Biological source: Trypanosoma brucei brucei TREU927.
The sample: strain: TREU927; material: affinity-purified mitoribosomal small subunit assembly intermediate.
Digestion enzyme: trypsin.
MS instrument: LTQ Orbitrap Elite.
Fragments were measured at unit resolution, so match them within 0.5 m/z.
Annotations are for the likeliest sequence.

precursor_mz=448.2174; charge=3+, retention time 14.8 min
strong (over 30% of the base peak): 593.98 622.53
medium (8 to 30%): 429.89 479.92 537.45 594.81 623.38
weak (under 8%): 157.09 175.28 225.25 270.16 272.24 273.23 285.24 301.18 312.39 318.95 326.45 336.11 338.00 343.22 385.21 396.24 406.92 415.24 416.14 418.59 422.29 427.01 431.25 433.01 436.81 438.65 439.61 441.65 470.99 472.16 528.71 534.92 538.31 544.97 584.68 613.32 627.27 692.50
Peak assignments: y_2+ (272.24), b_4+ (385.21), y_8++ (479.92), y_9++ (537.45), y_10++ (593.98), y_11++ (622.53), y_6+ (692.50)
Best match: VGIDEHGYEAPR - confident, 99%
Formula: C58H87N17O20
Cleavages seen: 6 of 11
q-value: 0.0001
Protein: Uncharacterized protein (Tb10.26.0430, Q389J3)
Position in protein: 71-82
Protein's organism: Trypanosoma brucei
Stretches of unproven order: E5-H6, G7-A10, P11-R12